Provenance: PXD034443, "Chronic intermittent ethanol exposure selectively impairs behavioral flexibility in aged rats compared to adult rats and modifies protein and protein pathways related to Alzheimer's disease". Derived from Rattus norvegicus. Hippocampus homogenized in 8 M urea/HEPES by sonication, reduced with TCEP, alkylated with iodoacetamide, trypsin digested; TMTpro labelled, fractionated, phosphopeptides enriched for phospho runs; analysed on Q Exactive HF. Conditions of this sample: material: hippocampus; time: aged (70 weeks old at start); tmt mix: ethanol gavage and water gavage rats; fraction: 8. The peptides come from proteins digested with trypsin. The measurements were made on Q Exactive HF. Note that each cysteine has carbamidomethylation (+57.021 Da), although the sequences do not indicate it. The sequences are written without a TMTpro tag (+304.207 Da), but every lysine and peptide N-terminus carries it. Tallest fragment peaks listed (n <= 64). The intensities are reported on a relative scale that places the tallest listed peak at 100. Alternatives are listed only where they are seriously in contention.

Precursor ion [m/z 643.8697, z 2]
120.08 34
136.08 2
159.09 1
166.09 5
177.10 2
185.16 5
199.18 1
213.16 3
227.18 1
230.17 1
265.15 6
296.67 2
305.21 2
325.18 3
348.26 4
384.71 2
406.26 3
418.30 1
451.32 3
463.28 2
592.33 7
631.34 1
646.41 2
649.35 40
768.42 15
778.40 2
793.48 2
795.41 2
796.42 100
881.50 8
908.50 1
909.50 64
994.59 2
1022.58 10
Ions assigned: 166.09: y1 +F; 265.15: y2 +V; 406.26: b1 +T; 463.28: b2 +G; 592.33: b3 +E; 649.35: b4 +G; 796.42: b5 +F; 909.50: b6 +L; 1022.58: b7 +L; 631.34: b4-H2O; 778.40: b5-H2O; 768.42: a5; 881.50: a6; 994.59: a7; 185.16: int. LV-CO; 199.18: int. LL-CO; 213.16: int. LV; 227.18: int. LL; 120.08: immonium F; 305.21: cleaved tag
Shortlist:
1. TGEGFLLVF (prob. 99%)
PTMs: only the fixed ones | Chemical formula: C56[13C]7H96N10[15N]2O16 | Calculated monoisotopic mass: 1285.7243 Da | Share of listed intensity explained: 92% | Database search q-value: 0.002 | Protein: RCG40097 (Rras2, F7ESH4) | Residues: 85-93 | Organism: Rattus norvegicus | Precursor neutral mass: 1285.725 Da | Order taken from the database: none